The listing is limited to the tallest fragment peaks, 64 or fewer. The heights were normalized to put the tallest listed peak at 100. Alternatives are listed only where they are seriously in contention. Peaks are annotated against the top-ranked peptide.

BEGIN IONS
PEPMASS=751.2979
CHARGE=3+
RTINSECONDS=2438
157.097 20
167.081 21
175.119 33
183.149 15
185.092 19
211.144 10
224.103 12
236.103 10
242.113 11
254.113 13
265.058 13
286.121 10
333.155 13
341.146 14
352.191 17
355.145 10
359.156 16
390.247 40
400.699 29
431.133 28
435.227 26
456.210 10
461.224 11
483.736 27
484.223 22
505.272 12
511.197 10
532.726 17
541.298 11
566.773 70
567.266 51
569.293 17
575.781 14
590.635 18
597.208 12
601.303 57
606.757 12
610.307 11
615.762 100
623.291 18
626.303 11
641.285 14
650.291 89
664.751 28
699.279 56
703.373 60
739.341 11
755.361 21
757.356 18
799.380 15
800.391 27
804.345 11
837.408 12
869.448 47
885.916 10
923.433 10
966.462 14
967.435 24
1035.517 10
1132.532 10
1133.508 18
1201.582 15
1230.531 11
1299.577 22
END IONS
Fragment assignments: 175.119: y1, 224.103: GPS-H2O internal, 242.113: GPS internal, 286.121: b3, 352.191: y6 2+, 355.145: b4-H2O, 359.156: PSSS internal, 390.247: y3, 435.227: y8-H3PO4 2+, 456.210: PSSSP internal, 484.223: y8 2+, 505.272: y4, 569.293: PSSSPI internal, 699.279: y12-H3PO4 2+, 703.373: y6, 739.341: b8-H2O, 757.356: b8, 804.345: y14-H3PO4 2+, 869.448: y8-H3PO4, 923.433: b10-H3PO4, 967.435: y8, 1133.508: y10-H3PO4
Best hit: MGPSSSPIPS[+79.9663]PS[+79.9663]PS[+79.9663]PTDSKR
Reliability: 90%
Modifications: phosphorylation on S10, phosphorylation on S12 and phosphorylation on S14
Theoretical neutral mass: 2250.8670 Da
Error: +2.1 ppm
Bond coverage: 7 of 19
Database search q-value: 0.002
Protein: Protein kinase C gamma type (Prkcg, P63318)

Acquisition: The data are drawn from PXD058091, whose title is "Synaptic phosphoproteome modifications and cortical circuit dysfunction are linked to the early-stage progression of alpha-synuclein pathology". The specimen is from Mus musculus. Experimental condition: strain: C57; material: sensorimotor cortex homogenate; treatment: monomeric alpha-synuclein (control); time: 3 months post-injection; extract: phosphopeptide enrichment (PolyMAC). The digestion used trypsin. Acquisition: HCD on Orbitrap Fusion Lumos.